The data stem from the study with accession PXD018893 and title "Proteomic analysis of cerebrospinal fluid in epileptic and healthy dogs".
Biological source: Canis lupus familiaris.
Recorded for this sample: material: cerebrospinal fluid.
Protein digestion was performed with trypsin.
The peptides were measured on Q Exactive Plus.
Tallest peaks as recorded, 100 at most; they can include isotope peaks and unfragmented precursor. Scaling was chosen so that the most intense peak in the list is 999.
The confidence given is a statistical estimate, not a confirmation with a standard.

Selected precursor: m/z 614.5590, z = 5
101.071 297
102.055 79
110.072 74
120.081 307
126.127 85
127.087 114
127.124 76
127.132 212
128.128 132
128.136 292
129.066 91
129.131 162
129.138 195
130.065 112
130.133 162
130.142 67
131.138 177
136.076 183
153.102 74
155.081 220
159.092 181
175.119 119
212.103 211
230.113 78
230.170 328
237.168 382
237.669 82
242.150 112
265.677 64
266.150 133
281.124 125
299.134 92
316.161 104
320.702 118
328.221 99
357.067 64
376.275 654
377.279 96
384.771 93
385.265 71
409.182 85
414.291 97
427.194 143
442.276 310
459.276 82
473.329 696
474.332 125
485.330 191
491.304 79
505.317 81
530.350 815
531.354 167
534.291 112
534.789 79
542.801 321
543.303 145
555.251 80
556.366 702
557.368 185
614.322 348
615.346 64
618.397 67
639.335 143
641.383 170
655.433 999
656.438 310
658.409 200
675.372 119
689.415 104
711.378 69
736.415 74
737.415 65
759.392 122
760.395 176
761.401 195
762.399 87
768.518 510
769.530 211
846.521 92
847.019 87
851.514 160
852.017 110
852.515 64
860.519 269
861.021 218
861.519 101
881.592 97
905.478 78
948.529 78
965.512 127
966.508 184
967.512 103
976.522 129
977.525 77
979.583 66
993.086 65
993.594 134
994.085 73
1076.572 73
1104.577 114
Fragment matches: 101.071 [imm Q] | 126.127 [reporter] | 127.087 [int(PG-CO)] | 127.124 [reporter] | 127.132 [reporter] | 128.128 [reporter] | 128.136 [reporter] | 129.131 [reporter] | 129.138 [reporter] | 130.133 [reporter] | 130.142 [reporter] | 131.138 [reporter] | 155.081 [int(PG)] | 212.103 [int(PGG)] | 230.170 [tag ion] | 237.168 [y2++] | 237.669 [y2++ isotope] | 242.150 [int(LQ)] | 265.677 [y3++] | 266.150 [int(PPA)] | 299.134 [int(PGGS)] | 376.275 [y1+] | 377.279 [y1+ isotope] | 414.291 [b2+] | 427.194 [int(PGGSQ)] | 473.329 [y2+] | 474.332 [y2+ isotope] | 485.330 [b3+] | 530.350 [y3+] | 531.354 [y3+ isotope] | 534.291 [y9-NH3++] | 534.789 [y9-NH3++ isotope] | 542.801 [y9++] | 543.303 [y9++ isotope] | 555.251 [int(PGGSQQ)] | 556.366 [b4+] | 557.368 [b4+ isotope] | 641.383 [y4-NH3+] | 655.433 [b5+] | 656.438 [b5+ isotope] | 658.409 [y4+] | 675.372 [y12++] | 768.518 [b6+] | 851.514 [b15-H2O++] | 852.017 [b15-H2O++ isotope] | 852.515 [b15-H2O++ 2nd isotope] | 860.519 [b15++] | 861.021 [b15++ isotope] | 861.519 [b15++ 2nd isotope] | 993.086 [b18++] | 993.594 [b18++ isotope]
ID: (+229.16)-ALAAVLLQALDRPASPPAPGGSQQGPK(+229.16) - 0.99
Mods: a TMT 6/10/11-plex tag on the N-terminus and a TMT 6/10/11-plex tag on K27; Elemental formula: C131[13C]8H232N36[15N]2O39; Calculated monoisotopic mass: 3067.7548 Da; Matched intensity: 67%; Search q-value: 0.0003; Neutral mass: 3067.759 Da